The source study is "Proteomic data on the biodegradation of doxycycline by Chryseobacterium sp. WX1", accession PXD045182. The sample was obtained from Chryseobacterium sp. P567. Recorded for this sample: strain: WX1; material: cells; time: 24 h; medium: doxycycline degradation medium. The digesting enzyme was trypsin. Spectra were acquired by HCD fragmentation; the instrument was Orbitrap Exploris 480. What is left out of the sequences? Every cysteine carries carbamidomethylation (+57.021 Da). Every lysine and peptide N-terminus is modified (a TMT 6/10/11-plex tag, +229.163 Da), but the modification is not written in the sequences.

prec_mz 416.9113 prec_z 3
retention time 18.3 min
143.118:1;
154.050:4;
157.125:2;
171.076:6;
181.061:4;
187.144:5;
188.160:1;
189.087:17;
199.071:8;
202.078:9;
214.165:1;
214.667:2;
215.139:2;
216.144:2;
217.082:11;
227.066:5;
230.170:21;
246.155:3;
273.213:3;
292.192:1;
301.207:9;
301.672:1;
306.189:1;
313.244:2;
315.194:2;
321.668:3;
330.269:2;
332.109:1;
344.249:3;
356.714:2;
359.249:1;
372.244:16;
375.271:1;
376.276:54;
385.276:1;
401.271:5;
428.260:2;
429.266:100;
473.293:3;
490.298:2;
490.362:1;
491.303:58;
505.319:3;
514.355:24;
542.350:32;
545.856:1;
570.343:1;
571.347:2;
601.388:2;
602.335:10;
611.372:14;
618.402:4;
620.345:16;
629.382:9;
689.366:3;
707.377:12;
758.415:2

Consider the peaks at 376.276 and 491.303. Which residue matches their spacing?
The spacing comes out at 115.027. That corresponds to aspartate (D), residue mass 115.027.

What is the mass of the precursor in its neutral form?
Using (m/z − 1.00728) × 3, the mass is 1247.712 Da.

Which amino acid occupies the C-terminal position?
Lysine [K].

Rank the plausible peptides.
- AAGISEDK (prob. 99%)

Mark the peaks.
376.276 y1 +K
491.303 y2 +D
246.155 y2^2
620.345 y3 +E
707.377 y4 +S
301.207 b1 +A
372.244 b2 +A
429.266 b3 +G
542.350 b4 +I
629.382 b5 +S
359.249 y1-NH3
473.293 y2-H2O
602.335 y3-H2O
301.672 y3-H2O^2
689.366 y4-H2O
611.372 b5-H2O
273.213 a1
344.249 a2
401.271 a3
514.355 a4
601.388 a5
189.087 int(SE-CO)
199.071 int(SE-H2O)
217.082 int(SE)
332.109 int(SED)
230.170 intact tag

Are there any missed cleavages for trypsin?
No missed cleavages.

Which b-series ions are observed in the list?
b1, b2, b3, b4 and b5.

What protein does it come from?
Small ribosomal subunit protein uS13 (rpsM, A0A0N0IVD8, Chryseobacterium indologenes), residues 36 to 43; the same sequence is also encoded elsewhere (other genes: 1).

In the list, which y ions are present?
y1, y2, y3 and y4.